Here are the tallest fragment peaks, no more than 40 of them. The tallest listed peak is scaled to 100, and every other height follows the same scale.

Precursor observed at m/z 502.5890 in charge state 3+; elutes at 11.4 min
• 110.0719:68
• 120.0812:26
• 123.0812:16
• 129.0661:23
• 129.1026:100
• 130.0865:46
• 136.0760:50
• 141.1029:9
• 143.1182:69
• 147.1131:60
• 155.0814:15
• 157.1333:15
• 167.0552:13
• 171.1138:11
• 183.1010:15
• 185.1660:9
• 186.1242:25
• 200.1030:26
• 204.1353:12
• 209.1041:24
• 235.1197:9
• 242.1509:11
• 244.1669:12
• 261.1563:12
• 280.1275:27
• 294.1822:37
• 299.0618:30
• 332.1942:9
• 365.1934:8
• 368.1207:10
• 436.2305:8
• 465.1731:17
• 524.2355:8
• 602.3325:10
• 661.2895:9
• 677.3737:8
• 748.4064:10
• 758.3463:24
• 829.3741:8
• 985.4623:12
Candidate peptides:
1) AGAIAHGVAPHDDFK	almost certain
Molecular formula: C67H100N20O20; Mass error: +1.9 ppm; Matched intensity: 69%; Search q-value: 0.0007; Source protein: Appr-1-p processing enzyme family protein (NITMOv2_0033, A0A0K2G7B8); Residues: 14-28; Taxon: Nitrospira moscoviensis; Order not shown by the fragments: A1-G2, I4-H6, G7-V8
Marked peaks:
• 110.0719:68 "imm(H)"
• 120.0812:26 "imm(F)"
• 123.0812:16 "?"
• 129.0661:23 "b2"
• 129.1026:100 "y1-H2O"
• 130.0865:46 "y1-NH3"
• 136.0760:50 "?"
• 141.1029:9 "?"
• 143.1182:69 "internal VA-CO"
• 147.1131:60 "y1"
• 155.0814:15 "?"
• 157.1333:15 "?"
• 167.0552:13 "?"
• 171.1138:11 "internal VA"
• 183.1010:15 "?"
• 185.1660:9 "?"
• 186.1242:25 "?"
• 200.1030:26 "b3"
• 204.1353:12 "?"
• 209.1041:24 "internal AH"
• 235.1197:9 "internal PH"
• 242.1509:11 "internal GAI"
• 244.1669:12 "?"
• 261.1563:12 "?"
• 280.1275:27 "?"
• 294.1822:37 "y2"
• 299.0618:30 "?"
• 332.1942:9 "?"
• 365.1934:8 "internal AHGV"
• 368.1207:10 "internal HDD"
• 436.2305:8 "?"
• 465.1731:17 "internal PHDD"
• 524.2355:8 "y4"
• 602.3325:10 "?"
• 661.2895:9 "y5"
• 677.3737:8 "b8"
• 748.4064:10 "b9"
• 758.3463:24 "y6"
• 829.3741:8 "y7"
• 985.4623:12 "y9"

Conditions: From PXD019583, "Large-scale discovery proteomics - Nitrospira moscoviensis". Sample from Nitrospira moscoviensis. Sample details: strain: M-1; genome: NZ_CP011801.1; material: cells; medium: NOB mineral salts medium with nitrite; setting: membrane bioreactor, steady state; extract: membrane protein fraction (DDM solubilised). The sample was digested using trypsin. Acquisition instrument: Q Exactive.